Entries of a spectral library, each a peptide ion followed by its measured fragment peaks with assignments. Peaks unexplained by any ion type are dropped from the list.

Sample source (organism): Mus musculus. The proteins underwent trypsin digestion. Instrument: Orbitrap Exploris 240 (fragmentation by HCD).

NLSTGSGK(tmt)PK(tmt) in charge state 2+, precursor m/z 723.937
200.139 ... 7228 a2, 228.134 ... 3109 b2, 230.170 ... 6010 intact tag, 297.155 ... 836 b3-H2O, 315.166 ... 490 b3,
376.275 ... 911 y1, 473.328 ... 9999 y2, 487.823 ... 926 y5^2+, 516.334 ... 2158 y6^2+, 566.857 ... 2508 y7^2+,
601.367 ... 518 y8-H2O^2+, 610.373 ... 6477 y8^2+, 666.915 ... 2109 y9^2+, 714.931 ... 1846 prec-H2O^2+, 715.425 ... 2371 prec-NH3^2+,
830.585 ... 553 y3, 887.607 ... 1586 y4, 946.551 ... 1699 a8, 974.546 ... 4070 b8, 974.638 ... 1233 y5,
1031.660 ... 2859 y6, 1132.708 ... 2223 y7, 1219.741 ... 3455 y8
Probability: 99%

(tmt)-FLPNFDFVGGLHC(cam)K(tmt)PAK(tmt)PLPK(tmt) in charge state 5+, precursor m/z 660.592
110.071 ... 815 H immonium, 120.081 ... 9999 F immonium, 212.103 ... 788 int PN, 230.170 ... 2021 intact tag, 263.102 ... 727 int FD,
376.275 ... 576 y1, 377.238 ... 1736 b1, 462.328 ... 494 a2, 473.328 ... 2395 y2, 474.198 ... 677 int PNFD,
490.322 ... 7148 b2, 522.695 ... 496 y8^3+, 576.038 ... 734 y9^3+, 604.909 ... 2182 y7^2+, 621.724 ... 1514 y10^3+,
678.426 ... 890 y12^3+, 683.464 ... 1974 y4, 697.433 ... 6635 y13^3+, 701.417 ... 4467 b4, 730.456 ... 2771 y14^3+,
779.478 ... 1826 y15^3+, 783.536 ... 448 y8^2+, 817.821 ... 1248 y16^3+, 863.554 ... 773 y9^2+, 932.077 ... 475 y10^2+,
946.485 ... 649 b6-NH3, 963.513 ... 2727 b6, 1110.582 ... 637 b7, 1208.814 ... 569 y7
Probability: 99%

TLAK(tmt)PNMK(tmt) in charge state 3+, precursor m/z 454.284
187.144 ... 8903 a2, 197.128 ... 589 b2-H2O, 215.139 ... 3259 b2, 230.170 ... 8782 intact tag, 322.220 ... 753 b4^2+,
376.275 ... 9999 y1, 507.316 ... 1857 y2, 538.338 ... 954 y5^2+, 542.386 ... 843 int LAK(tmt), 573.857 ... 1563 y6^2+,
604.331 ... 829 y3-NH3, 615.439 ... 556 a4, 621.358 ... 2417 y3, 643.433 ... 1694 b4, 718.411 ... 4591 y4
Probability: 99%

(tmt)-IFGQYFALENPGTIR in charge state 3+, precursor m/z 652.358
120.081 ... 9999 F immonium, 136.076 ... 8139 Y immonium, 175.119 ... 1173 y1, 230.170 ... 1231 intact tag, 256.129 ... 336 int PGT,
272.166 ... 422 y5^2+, 315.259 ... 383 a1, 343.254 ... 1102 b1, 446.272 ... 474 y4, 490.322 ... 1048 b2,
526.297 ... 922 y5-NH3, 543.324 ... 3479 y5, 547.344 ... 1262 b3, 640.339 ... 489 y6-NH3, 647.407 ... 1543 a4,
657.367 ... 1691 y6, 657.395 ... 942 b4-H2O, 675.402 ... 7997 b4, 768.398 ... 413 y7-H2O, 786.409 ... 2815 y7,
810.470 ... 1400 a5, 838.465 ... 5888 b5, 899.494 ... 2145 y8, 970.530 ... 2478 y9, 985.534 ... 1304 b6,
1056.570 ... 1329 b7, 1117.600 ... 637 y10
Probability: 99%